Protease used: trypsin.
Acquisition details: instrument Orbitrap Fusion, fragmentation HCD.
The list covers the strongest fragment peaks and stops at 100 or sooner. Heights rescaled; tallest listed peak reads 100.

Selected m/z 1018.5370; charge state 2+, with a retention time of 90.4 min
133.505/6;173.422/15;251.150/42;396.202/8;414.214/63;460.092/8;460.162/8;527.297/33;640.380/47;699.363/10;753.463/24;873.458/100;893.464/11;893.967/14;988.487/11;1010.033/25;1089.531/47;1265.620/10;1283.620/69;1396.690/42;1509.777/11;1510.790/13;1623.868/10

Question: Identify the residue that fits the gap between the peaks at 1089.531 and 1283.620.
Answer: It works out to 194.089, which fits histidine (H) with carbamidomethylation (residue mass 194.080).

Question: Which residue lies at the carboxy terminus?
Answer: R = arginine.

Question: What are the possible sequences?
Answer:
1. LHYLLLH(+57.02)TDGPLASSWR (good)

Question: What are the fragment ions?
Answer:
b2: 251.15
b3-H2O: 396.20
b3: 414.21
b4: 527.30
b5: 640.38
b6: 753.46
y8: 873.46
y15++: 893.46
y15++ 13C: 893.97
y9: 988.49
parent-NH3++: 1010.03
y10: 1089.53
y11: 1283.62
y12: 1396.69
y13: 1509.78
y13 13C: 1510.79

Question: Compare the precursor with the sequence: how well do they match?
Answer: The error is -2.2 ppm, given a calculated m/z of 1018.5392.

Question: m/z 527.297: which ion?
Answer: m/z 527.297 = b4; the first 4 residues (LHYL), charge 1+.